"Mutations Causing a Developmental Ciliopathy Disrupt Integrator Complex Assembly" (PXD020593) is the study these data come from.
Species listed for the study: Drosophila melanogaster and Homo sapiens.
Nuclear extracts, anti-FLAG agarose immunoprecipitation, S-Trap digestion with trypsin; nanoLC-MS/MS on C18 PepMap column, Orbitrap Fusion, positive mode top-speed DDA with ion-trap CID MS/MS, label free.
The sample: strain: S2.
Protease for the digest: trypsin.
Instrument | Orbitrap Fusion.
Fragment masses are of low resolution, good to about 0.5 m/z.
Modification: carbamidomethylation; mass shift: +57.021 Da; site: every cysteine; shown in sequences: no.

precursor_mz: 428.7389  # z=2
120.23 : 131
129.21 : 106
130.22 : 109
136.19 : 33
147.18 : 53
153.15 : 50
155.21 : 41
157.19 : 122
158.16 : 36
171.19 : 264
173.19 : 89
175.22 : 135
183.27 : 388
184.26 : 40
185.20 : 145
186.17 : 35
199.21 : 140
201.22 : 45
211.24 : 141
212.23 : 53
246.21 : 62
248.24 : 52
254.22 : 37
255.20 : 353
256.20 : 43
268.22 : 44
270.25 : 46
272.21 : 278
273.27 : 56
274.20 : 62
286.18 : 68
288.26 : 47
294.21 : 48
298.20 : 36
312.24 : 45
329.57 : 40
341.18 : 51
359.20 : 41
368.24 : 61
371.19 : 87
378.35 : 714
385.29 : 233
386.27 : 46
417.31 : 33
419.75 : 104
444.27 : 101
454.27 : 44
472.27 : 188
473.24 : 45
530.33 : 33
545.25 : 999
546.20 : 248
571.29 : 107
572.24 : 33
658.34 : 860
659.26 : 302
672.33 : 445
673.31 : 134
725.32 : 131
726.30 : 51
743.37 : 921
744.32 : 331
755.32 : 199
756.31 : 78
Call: TPLCLPR - confident, 99%
Molecular formula: C37H65N11O10S
Error: -0.5 ppm
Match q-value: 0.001
Precursor neutral mass: 855.463 Da
Order not shown by the fragments: none
Interpreted peaks:
120.23 : 131 = ?
129.21 : 106 = ?
130.22 : 109 = ?
136.19 : 33 = ?
147.18 : 53 = ?
153.15 : 50 = ?
155.21 : 41 = ?
157.19 : 122 = y1-H2O+
158.16 : 36 = ?
171.19 : 264 = a2+
173.19 : 89 = ?
175.22 : 135 = y1+
183.27 : 388 = ?
184.26 : 40 = ?
185.20 : 145 = ?
186.17 : 35 = ?
199.21 : 140 = b2+
201.22 : 45 = ?
211.24 : 141 = ?
212.23 : 53 = ?
246.21 : 62 = ?
248.24 : 52 = ?
254.22 : 37 = y2-H2O+
255.20 : 353 = ?
256.20 : 43 = ?
268.22 : 44 = ?
270.25 : 46 = ?
272.21 : 278 = y2+
273.27 : 56 = ?
274.20 : 62 = ?
286.18 : 68 = ?
288.26 : 47 = ?
294.21 : 48 = b3-H2O+
298.20 : 36 = ?
312.24 : 45 = b3+
329.57 : 40 = ?
341.18 : 51 = ?
359.20 : 41 = ?
368.24 : 61 = y3-NH3+
371.19 : 87 = ?
378.35 : 714 = y6++
385.29 : 233 = y3+
386.27 : 46 = y3+ 13C
417.31 : 33 = ?
419.75 : 104 = prec-H2O++
444.27 : 101 = a4+
454.27 : 44 = b4-H2O+
472.27 : 188 = b4+
473.24 : 45 = b4+ 13C
530.33 : 33 = ?
545.25 : 999 = y4+
546.20 : 248 = y4+ 13C
571.29 : 107 = ?
572.24 : 33 = ?
658.34 : 860 = y5+
659.26 : 302 = y5+ 13C
672.33 : 445 = ?
673.31 : 134 = ?
725.32 : 131 = ?
726.30 : 51 = ?
743.37 : 921 = ?
744.32 : 331 = ?
755.32 : 199 = y6+
756.31 : 78 = y6+ 13C